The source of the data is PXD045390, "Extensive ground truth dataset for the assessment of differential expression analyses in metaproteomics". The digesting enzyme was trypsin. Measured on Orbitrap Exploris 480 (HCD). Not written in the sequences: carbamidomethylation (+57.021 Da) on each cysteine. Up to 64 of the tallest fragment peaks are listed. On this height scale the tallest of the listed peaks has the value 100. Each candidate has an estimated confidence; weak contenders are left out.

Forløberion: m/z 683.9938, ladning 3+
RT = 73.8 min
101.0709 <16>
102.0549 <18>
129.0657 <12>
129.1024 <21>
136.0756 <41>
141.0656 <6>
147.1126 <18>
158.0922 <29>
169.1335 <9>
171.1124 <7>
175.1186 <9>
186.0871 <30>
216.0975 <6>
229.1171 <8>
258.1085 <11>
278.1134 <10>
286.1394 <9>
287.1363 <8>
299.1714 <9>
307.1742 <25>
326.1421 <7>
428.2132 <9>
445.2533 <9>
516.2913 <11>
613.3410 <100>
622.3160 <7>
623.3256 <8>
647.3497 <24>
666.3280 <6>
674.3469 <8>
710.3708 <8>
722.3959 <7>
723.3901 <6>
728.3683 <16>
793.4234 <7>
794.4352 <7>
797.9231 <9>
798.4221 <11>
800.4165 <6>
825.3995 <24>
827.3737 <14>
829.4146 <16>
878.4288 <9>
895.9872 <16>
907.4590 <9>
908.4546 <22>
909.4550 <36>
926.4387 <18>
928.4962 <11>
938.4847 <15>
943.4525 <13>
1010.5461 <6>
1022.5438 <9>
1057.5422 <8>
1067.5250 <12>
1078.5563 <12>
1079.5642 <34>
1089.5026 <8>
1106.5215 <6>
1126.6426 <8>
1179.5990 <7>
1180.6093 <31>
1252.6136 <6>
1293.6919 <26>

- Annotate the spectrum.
  y1 +R 175.1186
y4 +AQA 445.2533
y5 +A 516.2913
y6 +P 613.3410
y6(2+) 307.1742
y7 +D 728.3683
y8 +T 829.4146
y9 +N 943.4525
y10 +Y 1106.5215
b2 +LG 171.1124
b3 +D 286.1394
y1-NH3 158.0922
b8-H2O 827.3737
b9-H2O 926.4387
b10-H2O 1089.5026
imm(Q) 101.0709
imm(Y) 136.0756

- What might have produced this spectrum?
  LGDMQQATVYNTDPAAQAR (prob. 0.99)
Likely interfering peptide: LGQEIDGETYLK (2+), giving y1 147.1126, b3 299.1714, b4 428.2132, y6 710.3708, y7 825.3995, y8 938.4847, y9 1067.5250